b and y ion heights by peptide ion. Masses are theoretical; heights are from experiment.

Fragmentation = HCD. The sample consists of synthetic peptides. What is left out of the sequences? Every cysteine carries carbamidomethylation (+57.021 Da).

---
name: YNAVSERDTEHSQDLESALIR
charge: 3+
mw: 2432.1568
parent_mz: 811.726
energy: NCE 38
mass: [175.119,278.114,288.203,349.151,401.287,448.219,472.324,559.356,634.833,651.789,688.399,695.305,759.334,801.483,816.848,820.395,873.390,885.442,916.510,935.422,981.427,993.480,1036.469,1043.014,1044.568,1078.533,1131.600,1135.554,1165.512,1268.659,1302.571,1397.702,1498.750]
relInt: [0.65,1.00,0.09,0.55,0.06,0.03,0.10,0.51,0.11,0.17,0.39,0.08,0.05,0.74,0.16,0.03,0.04,0.10,0.50,0.09,0.05,0.29,0.07,0.16,0.31,0.27,0.60,0.15,0.49,0.10,0.07,0.03,0.04]
label: ["y1","b2","y2","b3","y3","b4","y4","y5","y11^2","b11^2","y6","b12^2","b13^2","y7","b14^2","b7","b15^2","y15^2","y8","b8","b17^2","y17^2","b9","y18^2","y9","y19^2","y10","y20^2","b10","y11","b11","y12","y13"]

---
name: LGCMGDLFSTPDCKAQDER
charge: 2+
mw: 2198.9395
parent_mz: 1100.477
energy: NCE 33
mass: [175.119,304.162,331.143,419.188,547.247,559.748,618.284,634.232,727.322,783.865,906.410,935.409,1043.935,1118.490,1219.537,1306.569,1453.638,1566.722]
relInt: [0.18,0.65,0.46,0.07,0.06,0.06,0.23,0.26,0.04,0.06,0.43,0.05,0.05,1.00,0.25,0.59,0.34,0.05]
label: ["y1","y2","b3","y3","y4","y9^2","y5","b6","y12^2","y13^2","y7","y16^2","y18^2","y9","y10","y11","y12","y13"]

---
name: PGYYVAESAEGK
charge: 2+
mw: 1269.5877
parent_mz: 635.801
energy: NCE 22
mass: [147.113,155.081,204.134,318.145,333.177,404.214,481.208,491.246,558.764,580.277,587.275,620.289,651.314,691.326,780.356,790.394,867.388,938.425,953.457,1067.468,1116.521,1124.490,1173.542]
relInt: [0.05,0.37,0.29,0.61,0.08,0.07,0.51,0.23,0.07,0.58,0.01,0.31,0.22,1.00,0.13,0.71,0.03,0.04,0.56,0.16,0.29,0.03,0.30]
label: ["y1","b2","y2","b3","y3","y4","b4","y5","y10^2","b5","y11^2","y6","b6","y7","b7","y8","b8","b9","y9","b10","y10","b11","y11"]

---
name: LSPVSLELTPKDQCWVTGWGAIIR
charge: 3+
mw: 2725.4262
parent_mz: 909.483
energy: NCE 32
mass: [175.119,201.123,288.203,298.176,358.216,397.245,401.287,472.324,484.277,529.346,597.361,715.425,726.403,772.446,845.430,873.494,877.943,893.956,944.480,972.562,1001.022,1065.544,1122.086,1158.642,1263.662,1318.672,1446.731,1561.758,1786.906]
relInt: [0.22,0.23,0.06,0.05,0.03,0.14,0.06,0.07,0.05,0.34,0.04,0.21,0.19,0.49,0.05,1.00,0.03,0.47,0.12,0.37,0.07,0.10,0.06,0.18,0.04,0.07,0.05,0.08,0.07]
label: ["y1","b2","y2","b3","y6^2","b4","y3","y4","b5","y5","b6","y6","b7","y7","y14^2","y8","b15^2","y15^2","y16^2","y9","y17^2","y18^2","y19^2","y10","y22^2","y11","y12","y13","y15"]

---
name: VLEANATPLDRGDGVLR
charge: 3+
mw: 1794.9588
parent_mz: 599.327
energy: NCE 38
mass: [175.119,213.160,288.203,342.202,386.725,387.271,413.239,444.238,444.293,500.780,527.282,549.307,559.320,590.820,598.320,599.831,616.341,635.349,692.371,727.889,772.442,792.410,848.952,1024.531,1097.606,1409.702]
relInt: [0.56,0.56,0.05,0.11,0.64,0.01,0.02,0.04,0.84,0.04,0.01,0.64,0.03,0.03,0.04,0.29,0.16,0.34,0.48,0.87,0.05,1.00,0.23,0.02,0.02,0.02]
label: ["y1","b2","y2","b3","y7^2","y3","b4","y8^2","y4","y9^2","b5","y10^2","y5","b11^2","b6","y11^2","y6","y12^2","y13^2","y14^2","y7","y15^2","y16^2","b10","y10","b14"]

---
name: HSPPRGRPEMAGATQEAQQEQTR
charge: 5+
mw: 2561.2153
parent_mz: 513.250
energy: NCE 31
mass: [175.119,225.098,276.167,395.196,404.225,425.212,430.715,448.891,482.574,495.236,507.765,525.260,533.268,559.265,568.274,573.285,637.315,644.306,645.308,661.326,672.833,715.347,723.357,787.386,789.385,851.908,860.422,887.426,887.905,989.465]
relInt: [0.19,0.17,0.15,0.07,0.24,0.16,0.05,0.52,0.67,0.11,0.05,0.43,0.60,0.12,0.45,0.06,0.11,0.24,0.17,1.00,0.44,0.23,0.43,0.39,0.61,0.22,0.20,0.06,0.05,0.07]
label: ["y1","b2","y2","y6^2","y3","b12^3","y7^2","b13^3","b14^3","y8^2","b9^2","b15^3","y4","y9^2","b16^3","b10^2","b12^2","y17^3","y11^2","y5","b13^2","y19^3","b14^2","b15^2","y6","b16^2","y7","b17^2","y16^2","y8"]

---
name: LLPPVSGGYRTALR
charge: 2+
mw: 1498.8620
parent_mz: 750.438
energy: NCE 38
mass: [175.119,227.175,588.828,637.354,693.896,980.527,1079.596,1176.648,1273.701]
relInt: [0.37,0.07,0.22,1.00,0.05,0.05,0.02,0.07,0.05]
label: ["y1","b2","y11^2","y12^2","y13^2","y9","y10","y11","y12"]

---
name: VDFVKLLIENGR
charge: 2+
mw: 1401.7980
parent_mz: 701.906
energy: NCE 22
mass: [346.183,362.171,461.239,471.790,475.226,521.324,588.310,589.334,594.859,652.372,702.419,814.478,815.503,928.587,942.573,1057.629]
relInt: [0.01,0.01,0.01,0.01,0.01,0.01,0.01,0.01,0.01,0.01,1.00,0.01,0.01,0.01,0.01,0.01]
label: ["y3","b3","b4","y8^2","y4","y9^2","y5","b5","y10^2","y11^2","b6","y7","b7","b8","y8","b9"]

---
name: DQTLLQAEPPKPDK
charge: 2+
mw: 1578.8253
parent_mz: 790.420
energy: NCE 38
mass: [147.113,244.093,262.140,345.140,359.193,571.309,584.340,681.393,881.473,1122.615]
relInt: [0.18,0.40,0.08,0.26,0.27,0.06,0.09,1.00,0.10,0.13]
label: ["y1","b2","y2","b3","y3","b5","y5","y6","y8","y10"]

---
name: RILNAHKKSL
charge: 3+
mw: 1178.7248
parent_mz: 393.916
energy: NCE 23
mass: [110.071,132.102,219.134,306.695,342.214,417.259,475.324,481.306,497.319,524.822,568.357,612.383]
relInt: [0.42,0.32,0.48,0.62,0.41,1.00,0.71,0.87,0.45,0.73,0.64,0.58]
label: ["Imm-H","y1","y2","y5^2","y6^2","b7^2","y4","b8^2","b4","b9^2","b5","y5"]